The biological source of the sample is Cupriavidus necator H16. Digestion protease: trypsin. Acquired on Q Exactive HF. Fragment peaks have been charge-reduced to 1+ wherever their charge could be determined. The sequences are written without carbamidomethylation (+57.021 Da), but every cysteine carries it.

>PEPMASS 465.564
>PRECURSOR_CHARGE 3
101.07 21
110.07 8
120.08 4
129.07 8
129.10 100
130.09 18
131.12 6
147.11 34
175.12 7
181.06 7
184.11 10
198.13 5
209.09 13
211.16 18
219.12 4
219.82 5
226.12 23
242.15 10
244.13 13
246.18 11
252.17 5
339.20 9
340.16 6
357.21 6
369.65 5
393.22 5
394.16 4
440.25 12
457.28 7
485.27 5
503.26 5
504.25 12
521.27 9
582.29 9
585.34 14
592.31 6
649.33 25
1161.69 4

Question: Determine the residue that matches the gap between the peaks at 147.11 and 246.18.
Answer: Difference 99.07, in line with valine (V) (residue mass 99.07).

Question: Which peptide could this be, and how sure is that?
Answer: DKLQNM[Oxidation]GAQM[Oxidation]VK - 99%

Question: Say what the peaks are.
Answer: 147.11 y1; 246.18 y2; 393.22 y3; 521.27 y4; 592.31 y5; 649.33 y6; 244.13 b2; 357.21 b3; 485.27 b4; 129.10 y1-18; 130.09 y1-17; 504.25 y4-17; 585.34 y6-64; 226.12 b2-18; 339.20 b3-18; 582.29 b5-17; 457.28 a4; 101.07 Imm-Q